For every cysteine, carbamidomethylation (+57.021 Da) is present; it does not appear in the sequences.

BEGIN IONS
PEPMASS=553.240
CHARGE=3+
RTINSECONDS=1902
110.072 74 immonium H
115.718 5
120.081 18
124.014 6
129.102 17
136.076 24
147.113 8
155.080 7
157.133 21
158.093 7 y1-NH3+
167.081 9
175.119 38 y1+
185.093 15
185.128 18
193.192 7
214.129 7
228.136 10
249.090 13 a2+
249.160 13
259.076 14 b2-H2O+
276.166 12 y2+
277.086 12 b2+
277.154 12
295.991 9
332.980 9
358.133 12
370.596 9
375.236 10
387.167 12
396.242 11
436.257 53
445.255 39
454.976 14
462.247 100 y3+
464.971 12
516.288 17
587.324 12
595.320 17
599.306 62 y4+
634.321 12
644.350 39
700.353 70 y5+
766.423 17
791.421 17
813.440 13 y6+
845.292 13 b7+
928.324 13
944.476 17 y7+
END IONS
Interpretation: M(ox)EDGHQMLTHWTR (highly likely, 90%)
Mods: oxidation on M1
Elemental formula: C69H104N22O22S2
Intensity explained: 45%
Bond coverage: 8 of 12
Source protein: Transformation/transcription domain-associated protein (TRRAP, Q9Y4A5)
Protein positions: 1935-1947
Protein's organism: Homo sapiens
Measured neutral mass: 1656.698 Da
Residues the ladder does not order: M1-E2, D3-Q6

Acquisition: Sample: Homo sapiens. Protease used: trypsin. Precursors were fragmented using HCD.